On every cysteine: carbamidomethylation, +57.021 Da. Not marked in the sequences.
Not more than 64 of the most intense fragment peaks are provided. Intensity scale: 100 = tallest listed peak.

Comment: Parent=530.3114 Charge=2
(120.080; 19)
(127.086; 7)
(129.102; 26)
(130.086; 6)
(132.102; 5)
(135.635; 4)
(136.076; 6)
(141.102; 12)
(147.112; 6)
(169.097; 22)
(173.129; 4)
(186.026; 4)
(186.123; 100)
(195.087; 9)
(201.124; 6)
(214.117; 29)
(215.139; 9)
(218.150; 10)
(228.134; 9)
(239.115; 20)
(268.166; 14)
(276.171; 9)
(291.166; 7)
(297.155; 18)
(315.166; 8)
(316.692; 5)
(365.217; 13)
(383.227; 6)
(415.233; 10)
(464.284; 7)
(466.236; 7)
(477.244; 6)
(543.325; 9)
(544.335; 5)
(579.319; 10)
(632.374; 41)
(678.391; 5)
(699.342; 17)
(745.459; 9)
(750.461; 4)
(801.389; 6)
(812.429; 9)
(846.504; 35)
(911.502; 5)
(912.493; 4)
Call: NVTLPAVFKA
Match confidence: very strong
PTMs: none
Formula: C50H82N12O13
Calculated mass: 1058.6124 Da
Precursor error: -3.9 ppm
Backbone bonds with an ion: 7 of 9
Measured neutral mass: 1058.608 Da
Order taken from the database: N1-V2, K9-A10
Peaks accounted for: 186.123 is a2; 632.374 is y6; 846.504 is y8; 214.117 is b2; 169.097 is PA internal; 120.080 is F immonium; 297.155 is b3-H2O; 268.166 is y5^2+; 365.217 is y3; 141.102 is PA-CO internal; 579.319 is b6-NH3; 415.233 is PAVF internal; 218.150 is y2; 215.139 is TL internal; 745.459 is y7; 276.171 is FK internal; 543.325 is PAVFK internal; 315.166 is b3; 464.284 is y4; 201.124 is y2-NH3; 383.227 is TLPA internal; 316.692 is y6^2+

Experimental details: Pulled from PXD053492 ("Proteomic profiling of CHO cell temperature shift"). The sample under study is from Cricetulus griseus. Experimental condition: strain: CHO-K1 (monoclonal antibody producing); material: cells; medium: SFM-II; treatment: temperature shift to 31 °C. The peptides come from proteins digested with trypsin. Which instrument and fragmentation? Orbitrap Eclipse and HCD.